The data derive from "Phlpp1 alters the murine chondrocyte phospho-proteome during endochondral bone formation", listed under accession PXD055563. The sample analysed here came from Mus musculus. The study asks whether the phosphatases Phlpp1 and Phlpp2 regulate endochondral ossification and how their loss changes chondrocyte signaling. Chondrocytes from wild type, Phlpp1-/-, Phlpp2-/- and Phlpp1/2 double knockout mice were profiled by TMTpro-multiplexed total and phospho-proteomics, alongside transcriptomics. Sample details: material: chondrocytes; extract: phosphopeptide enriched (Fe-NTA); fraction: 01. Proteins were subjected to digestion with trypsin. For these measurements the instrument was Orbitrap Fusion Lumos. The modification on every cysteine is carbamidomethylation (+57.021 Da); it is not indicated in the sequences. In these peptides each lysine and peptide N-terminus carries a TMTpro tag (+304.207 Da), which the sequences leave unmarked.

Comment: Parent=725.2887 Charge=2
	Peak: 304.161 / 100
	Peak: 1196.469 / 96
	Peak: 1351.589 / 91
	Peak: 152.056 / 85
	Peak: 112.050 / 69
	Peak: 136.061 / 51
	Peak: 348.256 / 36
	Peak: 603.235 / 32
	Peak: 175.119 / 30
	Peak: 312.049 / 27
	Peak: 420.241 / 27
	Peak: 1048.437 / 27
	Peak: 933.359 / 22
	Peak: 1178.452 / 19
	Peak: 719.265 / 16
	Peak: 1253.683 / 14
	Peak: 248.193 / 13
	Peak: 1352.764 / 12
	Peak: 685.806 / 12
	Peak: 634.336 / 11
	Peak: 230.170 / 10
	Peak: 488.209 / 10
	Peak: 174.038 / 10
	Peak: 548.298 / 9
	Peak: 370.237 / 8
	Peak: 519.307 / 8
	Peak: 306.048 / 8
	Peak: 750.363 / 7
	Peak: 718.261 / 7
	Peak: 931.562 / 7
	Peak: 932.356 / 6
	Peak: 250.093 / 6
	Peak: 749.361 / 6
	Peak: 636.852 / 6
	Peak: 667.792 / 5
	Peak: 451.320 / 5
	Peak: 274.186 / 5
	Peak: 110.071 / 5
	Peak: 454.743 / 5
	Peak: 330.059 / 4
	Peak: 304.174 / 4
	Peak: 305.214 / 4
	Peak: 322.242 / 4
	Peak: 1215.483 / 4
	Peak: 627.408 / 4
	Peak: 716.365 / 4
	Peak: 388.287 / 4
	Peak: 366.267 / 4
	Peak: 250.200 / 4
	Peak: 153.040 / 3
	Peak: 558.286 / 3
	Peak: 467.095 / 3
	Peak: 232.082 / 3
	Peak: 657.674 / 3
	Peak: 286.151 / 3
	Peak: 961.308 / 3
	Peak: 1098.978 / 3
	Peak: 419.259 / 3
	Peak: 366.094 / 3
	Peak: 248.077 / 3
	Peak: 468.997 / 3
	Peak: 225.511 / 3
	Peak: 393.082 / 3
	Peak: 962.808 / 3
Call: DVDDDS[Phospho]DER
Posterior probability: 99%
Close rivals: none found
Share of listed intensity explained: 27% | Bond coverage: 6 of 8 | Order not shown by the fragments: D5-D7
Fragment ions:
304.161,y2+
603.235,y5-H3PO4+
175.119,y1+
420.241,b1+
1048.437,b7-H3PO4+
634.336,b3+
488.209,y4-H3PO4+
519.307,b2+
718.261,y6-H3PO4+
932.356,y8-H3PO4+
749.361,b4+
305.214,whole tag
286.151,y2-H2O+